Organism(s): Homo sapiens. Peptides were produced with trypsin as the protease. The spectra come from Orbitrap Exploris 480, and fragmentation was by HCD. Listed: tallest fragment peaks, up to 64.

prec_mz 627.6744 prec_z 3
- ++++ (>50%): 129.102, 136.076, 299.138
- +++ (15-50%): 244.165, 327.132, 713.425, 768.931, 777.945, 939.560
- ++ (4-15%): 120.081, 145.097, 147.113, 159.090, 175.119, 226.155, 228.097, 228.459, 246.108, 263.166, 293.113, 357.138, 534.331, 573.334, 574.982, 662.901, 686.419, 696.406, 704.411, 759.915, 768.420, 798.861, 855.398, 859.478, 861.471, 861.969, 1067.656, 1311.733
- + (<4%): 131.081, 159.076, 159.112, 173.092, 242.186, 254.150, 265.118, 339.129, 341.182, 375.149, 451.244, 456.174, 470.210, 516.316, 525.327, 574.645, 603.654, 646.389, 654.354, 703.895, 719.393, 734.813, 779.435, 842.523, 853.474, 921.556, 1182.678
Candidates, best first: {"YYETGSIKPGVIGGSKPK": "99%"}
Modifications: none
Theoretical neutral mass: 1880.0044 Da
Precursor error: -1.6 ppm
Intensity explained: 72%
Order taken from the database: G5-I7, P9-V11, G14-K16
Peak identities: y1 147.113 | y2 244.165 | y5 516.316 | y6 573.334 | y7 686.419 | y10 939.560 | y11 1067.656 | y11++ 534.331 | y14++ 662.901 | y15++ 713.425 | y16++ 777.945 | y17++ 859.478 | b2 327.132 | b3 456.174 | y1-H2O 129.102 | y2-H2O 226.155 | y10-H2O 921.556 | y11-H2O++ 525.327 | a2 299.138 | internal TG-CO 131.081 | internal TG 159.076 | internal TGS-H2O 228.097 | internal IK 242.186 | internal TGS 246.108 | internal PGV 254.150 | internal YE-CO 265.118 | internal YE 293.113 | internal ETGS 375.149 | imm Y 136.076